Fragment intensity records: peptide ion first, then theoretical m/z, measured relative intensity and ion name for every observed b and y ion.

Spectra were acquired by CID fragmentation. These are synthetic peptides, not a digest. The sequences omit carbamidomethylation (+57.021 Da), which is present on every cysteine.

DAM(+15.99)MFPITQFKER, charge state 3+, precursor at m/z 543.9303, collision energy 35
175.12 <3> "y1"
187.07 <4> "b2"
290.17 <1> "y4++"
304.16 <1> "y2"
334.11 <19> "b3"
354.20 <1> "y5++"
432.26 <2> "y3"
461.26 <9> "y7++"
465.15 <9> "b4"
509.79 <100> "y8++"
579.32 <3> "y4"
583.32 <61> "y9++"
612.22 <13> "b5"
648.84 <100> "y10++"
707.38 <3> "y5"
709.27 <2> "b6"
722.36 <44> "y11++"
728.34 <3> "b12++"
808.43 <1> "y6"
822.35 <1> "b7"
921.52 <1> "y7"
923.40 <1> "b8"
1018.57 <1> "y8"
1051.46 <1> "b9"
1165.64 <1> "y9"
1198.53 <1> "b10"

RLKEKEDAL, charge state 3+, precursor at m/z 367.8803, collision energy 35
132.10 <7> "y1"
199.65 <1> "b3++"
203.14 <1> "y2"
264.17 <1> "b4++"
270.19 <1> "b2"
288.16 <2> "y5++"
318.17 <1> "y3"
352.68 <50> "y6++"
392.74 <1> "b6++"
398.29 <3> "b3"
416.72 <1> "y7++"
447.21 <1> "y4"
450.25 <5> "b7++"
473.27 <1> "y8++"
485.77 <100> "b8++"
527.33 <1> "b4"
575.30 <1> "y5"
655.42 <1> "b5"
704.35 <1> "y6"
784.47 <1> "b6"
832.44 <1> "y7"

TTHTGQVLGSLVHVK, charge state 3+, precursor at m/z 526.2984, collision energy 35
170.58 <1> "b3++"
192.12 <1> "y3++"
203.10 <2> "b2"
221.11 <1> "b4++"
241.66 <1> "y4++"
246.18 <4> "y2"
249.62 <1> "b5++"
298.20 <2> "y5++"
313.65 <1> "b6++"
341.72 <6> "y6++"
363.18 <10> "b7++"
370.23 <16> "y7++"
383.24 <8> "y3"
419.72 <10> "b8++"
441.21 <2> "b4"
448.24 <3> "b9++"
476.30 <4> "y9++"
482.31 <27> "y4"
491.75 <4> "b10++"
498.23 <2> "b5"
540.33 <3> "y10++"
548.29 <2> "b11++"
595.39 <10> "y5"
597.83 <1> "b12++"
619.37 <10> "y12++"
626.29 <12> "b6"
666.36 <13> "b13++"
682.42 <17> "y6"
687.90 <19> "y13++"
715.89 <7> "b14++"
725.36 <43> "b7"
738.42 <3> "y14++"
739.45 <100> "y7"
838.44 <6> "b8"
852.53 <14> "y8"
895.46 <3> "b9"
951.60 <1> "y9"
982.50 <2> "b10"
1079.66 <1> "y10"
1095.58 <1> "b11"
1136.68 <1> "y11"
1194.65 <1> "b12"

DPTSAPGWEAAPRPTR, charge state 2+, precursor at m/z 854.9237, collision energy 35
276.17 <1> "y2"
314.13 <1> "b3"
373.22 <1> "y3"
401.17 <1> "b4"
449.25 <1> "y8++"
472.20 <1> "b5"
529.32 <1> "y4"
542.29 <1> "y9++"
569.26 <1> "b6"
570.80 <1> "y10++"
619.33 <2> "y11++"
626.28 <1> "b7"
626.37 <1> "y5"
654.84 <1> "y12++"
697.41 <1> "y6"
698.36 <1> "y13++"
717.34 <1> "b14++"
748.88 <4> "y14++"
767.87 <1> "b15++"
768.45 <1> "y7"
797.41 <100> "y15++"
812.36 <1> "b8"
897.49 <1> "y8"
941.40 <1> "b9"
1012.44 <1> "b10"
1083.47 <1> "b11"
1083.57 <1> "y9"
1140.59 <1> "y10"
1180.53 <1> "b12"
1237.64 <1> "y11"
1308.68 <1> "y12"
1336.63 <1> "b13"
1395.71 <1> "y13"
1433.68 <1> "b14"
1496.76 <1> "y14"
1534.73 <1> "b15"

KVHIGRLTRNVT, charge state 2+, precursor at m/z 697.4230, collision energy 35
219.13 <1> "y2"
228.17 <3> "b2"
333.18 <1> "y3"
346.22 <2> "b6++"
352.21 <1> "y6++"
365.23 <3> "b3"
430.26 <1> "y7++"
453.29 <1> "b8++"
478.31 <7> "b4"
489.28 <3> "y4"
531.34 <12> "b9++"
535.34 <4> "b5"
583.84 <22> "y10++"
588.36 <68> "b10++"
590.33 <10> "y5"
633.38 <24> "y11++"
637.89 <100> "b11++"
691.44 <7> "b6"
703.41 <6> "y6"
804.52 <5> "b7"
859.51 <4> "y7"
905.57 <2> "b8"
916.53 <5> "y8"
1029.62 <2> "y9"
1061.67 <1> "b9"
1166.68 <4> "y10"
1175.71 <2> "b10"
1265.74 <4> "y11"
1274.78 <1> "b11"

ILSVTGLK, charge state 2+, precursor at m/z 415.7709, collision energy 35
147.11 <1> "y1"
209.64 <1> "y4++"
227.18 <29> "b2"
259.17 <1> "y5++"
260.20 <1> "y2"
302.69 <1> "y6++"
314.21 <2> "b3"
317.22 <1> "y3"
359.23 <1> "y7++"
413.28 <1> "b4"
418.27 <1> "y4"
514.32 <1> "b5"
517.33 <3> "y5"
571.34 <1> "b6"
604.37 <100> "y6"
684.43 <1> "b7"
717.45 <7> "y7"

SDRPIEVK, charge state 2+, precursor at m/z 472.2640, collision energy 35
147.11 <9> "y1"
203.07 <1> "b2"
246.18 <33> "y2"
285.16 <1> "b5++"
293.18 <1> "y5++"
349.68 <5> "b6++"
359.17 <11> "b3"
371.23 <37> "y6++"
375.22 <3> "y3"
399.21 <3> "b7++"
428.75 <1> "y7++"
456.22 <1> "b4"
488.31 <1> "y4"
569.30 <9> "b5"
585.36 <8> "y5"
698.35 <100> "b6"
741.46 <1> "y6"
797.42 <60> "b7"
856.49 <1> "y7"

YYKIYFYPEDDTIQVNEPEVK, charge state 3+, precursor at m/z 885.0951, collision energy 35
301.16 <1> "y5++"
327.13 <1> "b2"
358.18 <1> "y6++"
375.22 <2> "y3"
455.23 <5> "b3"
471.75 <3> "y8++"
472.28 <61> "y4"
528.29 <9> "y9++"
568.31 <12> "b4"
578.81 <2> "y10++"
601.32 <11> "y5"
636.33 <2> "y11++"
691.82 <2> "b10++"
715.36 <84> "y6"
731.38 <12> "b5"
806.89 <100> "y14++"
814.43 <52> "y7"
856.40 <20> "b13++"
878.44 <18> "b6"
942.49 <81> "y8"
1026.98 <5> "b16++"
1041.51 <79> "b7"
1043.49 <26> "y17++"
1055.57 <13> "y9"
1100.03 <1> "y18++"
1138.56 <1> "b8"
1140.03 <2> "b18++"
1156.62 <7> "y10"
1164.08 <3> "y19++"
1245.61 <5> "y20++"
1267.60 <2> "b9"
1271.65 <5> "y11"
1382.63 <2> "b10"
1386.67 <4> "y12"
1497.66 <2> "b11"
1515.72 <1> "y13"
1598.70 <2> "b12"
1612.77 <3> "y14"
1711.79 <5> "b13"
1775.83 <1> "y15"
1839.85 <1> "b14"
1938.92 <1> "b15"

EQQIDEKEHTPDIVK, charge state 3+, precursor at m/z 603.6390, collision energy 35
246.18 <3> "y2"
258.11 <7> "b2"
286.18 <1> "y5++"
336.70 <1> "y6++"
359.27 <33> "y3"
386.17 <3> "b3"
405.23 <11> "y7++"
436.21 <2> "b7++"
474.29 <1> "y4"
499.25 <3> "b4"
500.73 <1> "b8++"
533.80 <29> "y9++"
569.26 <8> "b9++"
571.34 <39> "y5"
614.28 <1> "b5"
619.79 <8> "b10++"
655.83 <100> "y11++"
672.39 <27> "y6"
712.38 <70> "y12++"
725.83 <28> "b12++"
743.32 <3> "b6"
776.40 <80> "y13++"
782.37 <3> "b13++"
809.45 <11> "y7"
831.90 <19> "b14++"
840.43 <2> "y14++"
871.42 <1> "b7"
938.49 <2> "y8"
1000.46 <2> "b8"
1066.59 <1> "y9"
1137.52 <1> "b9"
1195.63 <1> "y10"
1238.56 <1> "b10"
1310.66 <1> "y11"

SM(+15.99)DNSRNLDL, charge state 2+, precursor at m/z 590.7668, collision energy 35
235.07 <4> "b2"
247.13 <8> "y2"
350.10 <2> "b3"
354.14 <1> "b6++"
359.20 <1> "y6++"
360.21 <1> "y3"
411.16 <3> "b7++"
416.22 <1> "y7++"
464.14 <2> "b4"
467.71 <11> "b8++"
474.26 <2> "y4"
525.22 <100> "b9++"
547.25 <2> "y9++"
551.18 <1> "b5"
630.36 <1> "y5"
707.28 <4> "b6"
717.39 <3> "y6"
821.32 <3> "b7"
831.43 <3> "y7"
934.40 <16> "b8"
946.46 <8> "y8"
1049.43 <2> "b9"